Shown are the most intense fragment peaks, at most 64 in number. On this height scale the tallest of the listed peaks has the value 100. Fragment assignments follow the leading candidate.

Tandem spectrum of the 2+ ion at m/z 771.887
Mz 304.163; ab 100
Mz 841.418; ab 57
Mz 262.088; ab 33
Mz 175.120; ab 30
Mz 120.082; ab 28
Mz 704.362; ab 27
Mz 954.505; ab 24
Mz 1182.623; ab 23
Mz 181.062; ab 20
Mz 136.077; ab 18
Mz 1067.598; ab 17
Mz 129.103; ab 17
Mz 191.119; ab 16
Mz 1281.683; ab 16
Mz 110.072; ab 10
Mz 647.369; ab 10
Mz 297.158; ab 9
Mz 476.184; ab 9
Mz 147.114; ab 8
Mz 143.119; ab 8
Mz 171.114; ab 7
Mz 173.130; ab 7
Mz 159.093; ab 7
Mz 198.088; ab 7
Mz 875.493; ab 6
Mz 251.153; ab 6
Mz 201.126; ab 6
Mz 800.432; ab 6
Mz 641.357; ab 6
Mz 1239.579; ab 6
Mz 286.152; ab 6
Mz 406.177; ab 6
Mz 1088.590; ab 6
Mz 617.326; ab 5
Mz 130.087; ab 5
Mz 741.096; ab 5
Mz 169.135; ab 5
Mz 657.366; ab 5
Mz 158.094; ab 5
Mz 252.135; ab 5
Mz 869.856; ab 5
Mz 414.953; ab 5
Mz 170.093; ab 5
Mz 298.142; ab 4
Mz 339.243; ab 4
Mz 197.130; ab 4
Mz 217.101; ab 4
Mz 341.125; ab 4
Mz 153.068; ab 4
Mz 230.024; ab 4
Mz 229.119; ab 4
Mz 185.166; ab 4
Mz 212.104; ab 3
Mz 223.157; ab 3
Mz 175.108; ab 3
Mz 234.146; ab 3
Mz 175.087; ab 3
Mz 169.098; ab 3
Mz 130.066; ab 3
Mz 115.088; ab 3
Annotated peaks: 175.120 y1 | 304.163 y2 | 617.326 y5 | 704.362 y6 | 841.418 y7 | 954.505 y8 | 1067.598 y9 | 1182.623 y10 | 1281.683 y11 | 641.357 y11 2+ | 262.088 b2 | 476.184 b4 | 158.094 y1-NH3 | 286.152 y2-H2O | 198.088 b2-CH4SO | 297.158 b3-CH4SO | 201.126 DI-CO internal | 223.157 IH-CO internal | 229.119 DI internal | 251.153 IH internal | 110.072 immonium H
Top hit: NM[Oxidation]VDIIHSVVDER
Assignment confidence: 99%
Molecular formula: C64H107N19O23S
Bond coverage: 9 of 12
Protein's organism: Homo sapiens
Residues whose order the peaks leave open: N1-M2, V9-D11

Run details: The material is from Homo sapiens. Spectra were acquired by HCD fragmentation.